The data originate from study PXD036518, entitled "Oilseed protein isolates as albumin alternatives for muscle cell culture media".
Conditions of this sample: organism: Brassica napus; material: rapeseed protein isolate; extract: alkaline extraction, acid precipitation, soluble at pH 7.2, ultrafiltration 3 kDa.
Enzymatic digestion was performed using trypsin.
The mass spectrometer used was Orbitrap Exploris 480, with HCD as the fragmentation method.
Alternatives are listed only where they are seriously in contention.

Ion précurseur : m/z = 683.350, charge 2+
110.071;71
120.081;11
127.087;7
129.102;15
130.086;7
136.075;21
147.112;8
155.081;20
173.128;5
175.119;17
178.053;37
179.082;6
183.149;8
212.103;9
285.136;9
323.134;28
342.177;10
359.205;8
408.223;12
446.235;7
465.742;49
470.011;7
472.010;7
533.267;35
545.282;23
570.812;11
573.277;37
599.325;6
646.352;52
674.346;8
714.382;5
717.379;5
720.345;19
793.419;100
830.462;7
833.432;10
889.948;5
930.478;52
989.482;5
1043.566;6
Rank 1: AN(-nh3)GPLHFISSPSR
Assignment confidence: 75%
Competing matches: other (prob. 25%)
Peaks accounted for: 793.419 = y7; 110.071 = H immonium; 646.352 = y6; 930.478 = y8; 465.742 = y8^2; 573.277 = b6; 533.267 = y5; 323.134 = b4; 545.282 = a6; 155.081 = internal GP; 720.345 = b7; 175.119 = y1; 120.081 = F immonium; 570.812 = y10^2; 342.177 = y3-NH3; 833.432 = b8; 285.136 = internal HF; 674.346 = precursor-H2O^2; 359.205 = y3; 446.235 = y4; 127.087 = internal GP-CO; 1043.566 = y9; 599.325 = y11^2; 989.482 = b10-H2O